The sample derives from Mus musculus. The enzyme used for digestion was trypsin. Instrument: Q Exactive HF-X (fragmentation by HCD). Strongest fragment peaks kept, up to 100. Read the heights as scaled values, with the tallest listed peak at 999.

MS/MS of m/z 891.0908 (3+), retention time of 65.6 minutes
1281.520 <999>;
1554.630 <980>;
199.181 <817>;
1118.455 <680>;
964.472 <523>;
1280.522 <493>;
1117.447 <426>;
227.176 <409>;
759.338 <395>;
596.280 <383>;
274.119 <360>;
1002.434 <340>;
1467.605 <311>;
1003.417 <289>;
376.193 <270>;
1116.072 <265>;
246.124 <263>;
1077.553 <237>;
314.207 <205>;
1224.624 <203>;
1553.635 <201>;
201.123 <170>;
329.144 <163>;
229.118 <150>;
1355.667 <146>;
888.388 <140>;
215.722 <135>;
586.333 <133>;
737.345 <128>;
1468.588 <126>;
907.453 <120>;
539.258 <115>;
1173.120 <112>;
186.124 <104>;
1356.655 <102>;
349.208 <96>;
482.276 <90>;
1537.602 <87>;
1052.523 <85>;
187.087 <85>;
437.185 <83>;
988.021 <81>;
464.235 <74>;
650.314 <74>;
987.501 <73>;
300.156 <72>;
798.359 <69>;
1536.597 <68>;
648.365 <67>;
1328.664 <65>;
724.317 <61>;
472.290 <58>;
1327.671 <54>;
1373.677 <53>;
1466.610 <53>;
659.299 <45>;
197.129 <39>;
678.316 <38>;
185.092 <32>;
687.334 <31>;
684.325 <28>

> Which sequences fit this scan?
#1 IDASKNEEDEGKMFIGGLSWDTTK: confident

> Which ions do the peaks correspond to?
mz,ion
964.472,y9
1002.434,b9
1077.553,y10
1224.624,y11
201.123,a2
229.118,b2
1355.667,y12
737.345,y6
907.453,y8
349.208,y3
464.235,y4
650.314,y5
300.156,b3
724.317,b13(2+)
Probable co-eluting peptide: LISWYDNEYGYSNR, charge 2, m/z 890.40; its peaks: b2 227.176, b3 314.207, y3 376.193, y4 539.258, y5 596.280, y6 759.338, y7 888.388, y9 1117.447, y10 1280.522, y12 1553.635